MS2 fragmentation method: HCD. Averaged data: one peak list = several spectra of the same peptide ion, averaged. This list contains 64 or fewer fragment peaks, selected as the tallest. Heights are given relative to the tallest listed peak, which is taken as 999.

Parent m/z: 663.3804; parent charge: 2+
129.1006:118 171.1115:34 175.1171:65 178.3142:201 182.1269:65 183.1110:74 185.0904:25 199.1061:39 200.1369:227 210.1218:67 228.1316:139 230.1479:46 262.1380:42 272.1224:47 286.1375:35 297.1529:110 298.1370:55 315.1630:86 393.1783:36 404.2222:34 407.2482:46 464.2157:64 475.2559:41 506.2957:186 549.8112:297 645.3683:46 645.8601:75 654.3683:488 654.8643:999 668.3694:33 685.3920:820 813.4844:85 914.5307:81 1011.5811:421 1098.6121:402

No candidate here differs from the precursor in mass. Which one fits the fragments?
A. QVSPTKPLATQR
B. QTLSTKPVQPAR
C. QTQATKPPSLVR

Option A, QVSPTKPLATQR.

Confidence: 99%
Explained peaks: 654.8643 is precursor-NH3^2, 685.3920 is y6, 654.3683 is precursor-H2O^2, 1011.5811 is y9, 1098.6121 is y10, 549.8112 is y10^2, 200.1369 is a2, 506.2957 is y9^2, 228.1316 is b2, 297.1529 is b3-H2O, 315.1630 is b3, 813.4844 is y7, 914.5307 is y8, 210.1218 is b2-H2O, 175.1171 is y1, 298.1370 is b3-NH3, 407.2482 is y7^2, 230.1479 is int(TK), 475.2559 is y4, 199.1061 is int(PT), 286.1375 is int(SPT), 171.1115 is int(PT-CO), 404.2222 is y3, 668.3694 is y6-NH3, 185.0904 is int(SP)